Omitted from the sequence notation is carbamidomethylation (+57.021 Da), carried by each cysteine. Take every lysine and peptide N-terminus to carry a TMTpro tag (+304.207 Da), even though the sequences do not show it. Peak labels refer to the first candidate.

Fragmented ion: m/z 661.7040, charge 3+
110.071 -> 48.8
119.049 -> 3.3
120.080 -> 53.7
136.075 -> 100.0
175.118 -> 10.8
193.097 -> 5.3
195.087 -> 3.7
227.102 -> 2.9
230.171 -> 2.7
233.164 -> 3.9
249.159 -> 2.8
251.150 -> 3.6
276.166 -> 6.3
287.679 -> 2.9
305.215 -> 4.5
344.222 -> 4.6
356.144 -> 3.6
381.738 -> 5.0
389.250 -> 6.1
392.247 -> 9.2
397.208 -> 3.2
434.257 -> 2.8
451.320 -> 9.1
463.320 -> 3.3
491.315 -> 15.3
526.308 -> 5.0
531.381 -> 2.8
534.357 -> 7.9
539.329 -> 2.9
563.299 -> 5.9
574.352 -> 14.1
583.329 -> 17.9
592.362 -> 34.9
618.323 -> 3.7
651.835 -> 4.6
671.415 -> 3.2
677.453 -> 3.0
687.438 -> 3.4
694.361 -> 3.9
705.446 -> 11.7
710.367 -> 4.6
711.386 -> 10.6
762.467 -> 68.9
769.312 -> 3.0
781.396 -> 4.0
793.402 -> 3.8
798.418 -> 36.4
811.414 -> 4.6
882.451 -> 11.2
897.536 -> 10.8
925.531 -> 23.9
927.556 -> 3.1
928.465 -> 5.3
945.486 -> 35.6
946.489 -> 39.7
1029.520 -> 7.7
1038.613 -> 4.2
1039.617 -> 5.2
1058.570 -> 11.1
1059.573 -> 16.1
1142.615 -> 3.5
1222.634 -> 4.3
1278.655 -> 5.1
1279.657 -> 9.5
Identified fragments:
ion	m/z
y_1	175.12
y_2	276.17
y_3	389.25
y_4	526.31
y_5	583.33
y_6	711.39
y_7	798.42
y_8	945.49
y_9	1058.57
y_11	1278.66
b_1	392.25
b_2	491.32
b_3	592.36
b_4	705.45
b_5	762.47
b_6	925.53
b_7	1038.61
y_6-NH3	694.36
y_7-NH3	781.40
y_8-NH3	928.47
b_3-H2O	574.35
b_4-H2O	687.44
a_2	463.32
a_4	677.45
a_6	897.54
GH internal	195.09
HL internal	251.15
imm(H)	110.07
imm(F)	120.08
imm(Y)	136.08
tag ion	305.22
y_8 iso1	946.49
b_7 iso1	1039.62
Suggested sequence: SVTLGYLFSQGHLTR
How sure: 0.99
PTMs: only the fixed ones
Calculated monoisotopic mass: 1982.0910 Da
Error: -0.4 ppm
Intensity explained: 80%
Cleavages seen: 14 of 14
Taxon: Homo sapiens
Measured neutral mass: 1982.090 Da
Residues whose order the peaks leave open: none

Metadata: The sample under study is from Homo sapiens. The study extends TMTpro isobaric tagging to a 35-plex set by adding deuterium-containing reporter variants, normalising non-deuterated and deuterated channels as separate sub-plexes joined by a bridge channel. The approach was applied to compare protein expression between human cell lines and to a cysteine chemoproteomics experiment for compounds binding Pin1 cysteine-113. Experimental condition: material: cells. Proteolysis was carried out with trypsin. Fragment ions were generated by HCD.